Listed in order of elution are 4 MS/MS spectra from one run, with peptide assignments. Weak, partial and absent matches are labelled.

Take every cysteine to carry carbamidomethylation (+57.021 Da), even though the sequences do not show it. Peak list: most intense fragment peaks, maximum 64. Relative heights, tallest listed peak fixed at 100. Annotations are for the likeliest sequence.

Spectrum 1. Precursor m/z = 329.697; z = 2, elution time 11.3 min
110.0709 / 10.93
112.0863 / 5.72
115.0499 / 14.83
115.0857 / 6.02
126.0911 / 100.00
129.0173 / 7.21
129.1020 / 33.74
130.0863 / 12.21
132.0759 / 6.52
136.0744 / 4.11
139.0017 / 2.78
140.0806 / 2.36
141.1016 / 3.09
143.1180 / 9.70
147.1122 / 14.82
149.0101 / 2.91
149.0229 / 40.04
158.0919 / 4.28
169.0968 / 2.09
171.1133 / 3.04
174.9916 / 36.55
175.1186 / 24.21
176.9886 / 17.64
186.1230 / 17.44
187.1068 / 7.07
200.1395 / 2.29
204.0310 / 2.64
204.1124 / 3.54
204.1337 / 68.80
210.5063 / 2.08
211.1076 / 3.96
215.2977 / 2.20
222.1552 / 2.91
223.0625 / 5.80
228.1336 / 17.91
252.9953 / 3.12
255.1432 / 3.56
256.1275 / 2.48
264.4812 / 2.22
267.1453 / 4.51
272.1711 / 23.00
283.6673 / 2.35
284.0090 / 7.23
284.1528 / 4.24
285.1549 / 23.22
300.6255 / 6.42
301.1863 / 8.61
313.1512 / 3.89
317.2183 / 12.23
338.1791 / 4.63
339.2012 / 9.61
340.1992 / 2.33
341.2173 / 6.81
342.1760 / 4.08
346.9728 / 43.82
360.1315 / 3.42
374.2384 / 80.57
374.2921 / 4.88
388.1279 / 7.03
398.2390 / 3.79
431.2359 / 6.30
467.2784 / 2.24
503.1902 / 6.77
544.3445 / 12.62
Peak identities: nothing assigned
Best match: none found

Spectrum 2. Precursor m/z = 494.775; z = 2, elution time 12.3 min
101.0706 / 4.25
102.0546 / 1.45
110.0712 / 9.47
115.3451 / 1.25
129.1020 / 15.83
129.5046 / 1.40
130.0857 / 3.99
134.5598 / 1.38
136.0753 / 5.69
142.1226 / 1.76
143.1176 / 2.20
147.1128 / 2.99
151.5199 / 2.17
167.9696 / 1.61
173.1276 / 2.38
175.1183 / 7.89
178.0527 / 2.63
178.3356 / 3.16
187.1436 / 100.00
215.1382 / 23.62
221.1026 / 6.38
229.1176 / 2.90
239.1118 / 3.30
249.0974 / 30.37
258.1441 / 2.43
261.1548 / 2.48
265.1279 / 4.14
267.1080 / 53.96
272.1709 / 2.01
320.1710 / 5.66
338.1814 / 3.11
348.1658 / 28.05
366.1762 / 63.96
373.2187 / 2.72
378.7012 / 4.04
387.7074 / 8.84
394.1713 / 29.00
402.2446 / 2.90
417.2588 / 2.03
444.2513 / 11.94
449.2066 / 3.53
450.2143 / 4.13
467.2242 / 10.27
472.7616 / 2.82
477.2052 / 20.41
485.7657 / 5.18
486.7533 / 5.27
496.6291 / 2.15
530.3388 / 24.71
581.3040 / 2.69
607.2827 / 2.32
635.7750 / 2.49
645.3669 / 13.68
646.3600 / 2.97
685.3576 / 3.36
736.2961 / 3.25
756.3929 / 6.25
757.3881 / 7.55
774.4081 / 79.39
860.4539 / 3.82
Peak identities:
y1+ 147.1128
y2+ 261.1548
y3+ 417.2588
y4+ 530.3388
y5+ 645.3669
y6+ 774.4081
y6++ 387.7074
y7++ 444.2513
b2+ 215.1382
y1-H2O+ 129.1020
y1-NH3+ 130.0857
y6-H2O+ 756.3929
y6-NH3+ 757.3881
y6-H2O++ 378.7012
a2+ 187.1436
p-H2O++ 485.7657
int DL 229.1176
Imm-E 102.0546
Best match: TIEDLRNK, 0.99
Mods: none
Formula: C41H73N13O15
Intensity explained: 47%
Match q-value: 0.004

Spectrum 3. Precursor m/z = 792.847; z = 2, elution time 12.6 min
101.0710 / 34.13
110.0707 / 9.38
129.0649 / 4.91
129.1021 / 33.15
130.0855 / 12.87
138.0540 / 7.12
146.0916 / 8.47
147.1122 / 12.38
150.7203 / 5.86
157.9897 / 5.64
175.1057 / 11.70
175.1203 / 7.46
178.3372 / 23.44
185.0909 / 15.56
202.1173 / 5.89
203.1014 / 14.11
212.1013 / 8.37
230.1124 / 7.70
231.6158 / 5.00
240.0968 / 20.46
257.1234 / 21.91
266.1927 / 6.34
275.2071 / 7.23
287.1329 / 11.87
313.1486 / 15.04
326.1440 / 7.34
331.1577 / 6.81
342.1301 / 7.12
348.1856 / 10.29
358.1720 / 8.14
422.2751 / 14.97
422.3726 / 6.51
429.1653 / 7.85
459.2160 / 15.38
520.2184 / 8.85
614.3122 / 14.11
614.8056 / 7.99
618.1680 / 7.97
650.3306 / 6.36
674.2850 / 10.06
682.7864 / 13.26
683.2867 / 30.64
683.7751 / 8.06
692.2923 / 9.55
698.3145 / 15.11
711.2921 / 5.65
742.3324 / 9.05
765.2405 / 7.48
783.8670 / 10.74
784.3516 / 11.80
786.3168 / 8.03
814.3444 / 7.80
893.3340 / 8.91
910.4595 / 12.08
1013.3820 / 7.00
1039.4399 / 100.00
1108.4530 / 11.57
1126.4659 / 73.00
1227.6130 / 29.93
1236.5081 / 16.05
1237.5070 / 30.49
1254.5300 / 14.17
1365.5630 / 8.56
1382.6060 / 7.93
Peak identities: nothing assigned
Best match: unknown

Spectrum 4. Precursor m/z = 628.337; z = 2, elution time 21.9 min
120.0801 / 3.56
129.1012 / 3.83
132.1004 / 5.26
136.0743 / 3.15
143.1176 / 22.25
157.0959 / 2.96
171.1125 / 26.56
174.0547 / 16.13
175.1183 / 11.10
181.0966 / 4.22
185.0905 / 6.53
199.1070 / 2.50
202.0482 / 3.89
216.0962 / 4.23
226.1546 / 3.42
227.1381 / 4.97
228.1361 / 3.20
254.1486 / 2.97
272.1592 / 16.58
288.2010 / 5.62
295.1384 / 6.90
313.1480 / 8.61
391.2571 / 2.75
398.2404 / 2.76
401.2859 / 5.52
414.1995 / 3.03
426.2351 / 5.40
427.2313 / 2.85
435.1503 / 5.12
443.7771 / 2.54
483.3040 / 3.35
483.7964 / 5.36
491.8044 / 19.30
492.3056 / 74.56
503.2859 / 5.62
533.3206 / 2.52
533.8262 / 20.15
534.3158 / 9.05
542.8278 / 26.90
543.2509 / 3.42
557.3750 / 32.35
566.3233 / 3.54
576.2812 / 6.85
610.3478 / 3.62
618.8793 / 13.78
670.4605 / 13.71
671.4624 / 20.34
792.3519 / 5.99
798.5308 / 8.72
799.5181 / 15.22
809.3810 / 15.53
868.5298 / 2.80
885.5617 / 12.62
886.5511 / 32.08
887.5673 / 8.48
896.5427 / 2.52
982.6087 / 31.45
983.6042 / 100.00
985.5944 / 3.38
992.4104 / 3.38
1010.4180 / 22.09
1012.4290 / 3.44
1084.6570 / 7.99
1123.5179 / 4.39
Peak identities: nothing assigned
Best match: none found

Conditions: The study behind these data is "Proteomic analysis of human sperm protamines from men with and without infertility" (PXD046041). Source species: Homo sapiens. The sample: material: sperm; extract: acid-extracted protamines, gel bands of protamine 1 and 2. Proteolysis: trypsin. Spectra from Orbitrap Fusion Lumos.